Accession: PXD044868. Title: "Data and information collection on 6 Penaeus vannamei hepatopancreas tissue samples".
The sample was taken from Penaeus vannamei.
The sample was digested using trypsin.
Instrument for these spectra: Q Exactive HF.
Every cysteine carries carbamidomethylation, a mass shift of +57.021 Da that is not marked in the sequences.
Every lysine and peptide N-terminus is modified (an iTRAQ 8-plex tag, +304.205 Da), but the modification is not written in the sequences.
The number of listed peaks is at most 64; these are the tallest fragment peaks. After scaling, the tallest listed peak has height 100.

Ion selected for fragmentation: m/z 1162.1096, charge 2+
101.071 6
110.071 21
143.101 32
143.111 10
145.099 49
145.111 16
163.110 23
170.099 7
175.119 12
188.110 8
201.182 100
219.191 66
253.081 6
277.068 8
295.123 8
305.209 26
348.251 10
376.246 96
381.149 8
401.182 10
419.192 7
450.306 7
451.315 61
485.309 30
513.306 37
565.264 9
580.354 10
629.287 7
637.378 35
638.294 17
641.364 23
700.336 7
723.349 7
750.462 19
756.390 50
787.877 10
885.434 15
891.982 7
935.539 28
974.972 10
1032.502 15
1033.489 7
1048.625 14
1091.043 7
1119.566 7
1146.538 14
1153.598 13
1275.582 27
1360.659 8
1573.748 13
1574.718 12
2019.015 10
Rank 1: AHQDEFNELGQLGEK (99%)
Formula: C87[13C]14H159N27[15N]2O33
Share of listed intensity explained: 57%
Backbone bonds with an ion: 14 of 14
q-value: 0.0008
Order taken from the database: none
Peaks accounted for:
101.071 6 imm. Q
110.071 21 imm. H
143.101 32 n/a
143.111 10 n/a
145.099 49 n/a
145.111 16 n/a
163.110 23 n/a
170.099 7 n/a
175.119 12 n/a
188.110 8 n/a
201.182 100 n/a
219.191 66 n/a
253.081 6 n/a
277.068 8 n/a
295.123 8 n/a
305.209 26 intact tag
348.251 10 a1
376.246 96 b1
381.149 8 HQD internal
401.182 10 n/a
419.192 7 n/a
450.306 7 n/a
451.315 61 y1
485.309 30 a2
513.306 37 b2
565.264 9 b7-NH3 2+
580.354 10 y2
629.287 7 b8-H2O 2+
637.378 35 y3
638.294 17 b8 2+
641.364 23 b3
700.336 7 n/a
723.349 7 b10 2+
750.462 19 y4
756.390 50 b4
787.877 10 n/a
885.434 15 b5
891.982 7 n/a
935.539 28 y6
974.972 10 n/a
1032.502 15 b6
1033.489 7 n/a
1048.625 14 y7
1091.043 7 n/a
1119.566 7 n/a
1146.538 14 b7
1153.598 13 parent-NH3 2+
1275.582 27 b8
1360.659 8 n/a
1573.748 13 b11
1574.718 12 n/a
2019.015 10 n/a